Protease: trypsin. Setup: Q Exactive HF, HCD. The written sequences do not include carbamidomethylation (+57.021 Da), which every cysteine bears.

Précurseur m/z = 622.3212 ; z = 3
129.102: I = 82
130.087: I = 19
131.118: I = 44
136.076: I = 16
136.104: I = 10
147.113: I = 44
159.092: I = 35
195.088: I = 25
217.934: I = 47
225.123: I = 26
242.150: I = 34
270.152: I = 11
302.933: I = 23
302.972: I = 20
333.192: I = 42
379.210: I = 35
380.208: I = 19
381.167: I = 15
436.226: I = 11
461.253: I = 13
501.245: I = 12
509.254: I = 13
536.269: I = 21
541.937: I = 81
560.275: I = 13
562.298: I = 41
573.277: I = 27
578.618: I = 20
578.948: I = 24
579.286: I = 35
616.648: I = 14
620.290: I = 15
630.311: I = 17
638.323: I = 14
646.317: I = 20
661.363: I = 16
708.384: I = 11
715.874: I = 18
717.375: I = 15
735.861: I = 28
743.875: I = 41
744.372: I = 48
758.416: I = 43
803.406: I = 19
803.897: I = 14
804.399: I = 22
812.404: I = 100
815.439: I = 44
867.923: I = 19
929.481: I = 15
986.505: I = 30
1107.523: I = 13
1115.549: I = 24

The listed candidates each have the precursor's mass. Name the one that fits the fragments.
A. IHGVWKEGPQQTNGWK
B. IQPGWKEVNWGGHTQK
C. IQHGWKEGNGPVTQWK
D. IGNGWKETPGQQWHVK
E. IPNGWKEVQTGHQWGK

Select C (IQHGWKEGNGPVTQWK). Looking at matched b and y ions, we get 2 for A, 3 for B, 16 for C, 1 for D and 1 for E.

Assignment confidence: firm, 99%
Fragment annotation:
129.102  y(1)-H2O
130.087  y(1)-NH3
147.113  y(1)
159.092  Imm-W
195.088  int(HG)
225.123  b(2)-NH3
242.150  b(2)
333.192  y(2)
379.210  b(3)
381.167  int(HGW)
436.226  b(4)
461.253  y(3)
501.245  int(GWKE)
541.937  y(14)^3+
562.298  y(4)
616.648  p-NH3^3+
661.363  y(5)
743.875  y(13)^2+
744.372  y(13)^2+ iso1
758.416  y(6)
803.406  y(14)-H2O^2+
803.897  y(14)-NH3^2+
804.399  y(14)-NH3^2+ iso1
812.404  y(14)^2+
815.439  y(7)
867.923  y(15)-NH3^2+
929.481  y(8)
986.505  y(9)
1107.523  b(10)
1115.549  y(10)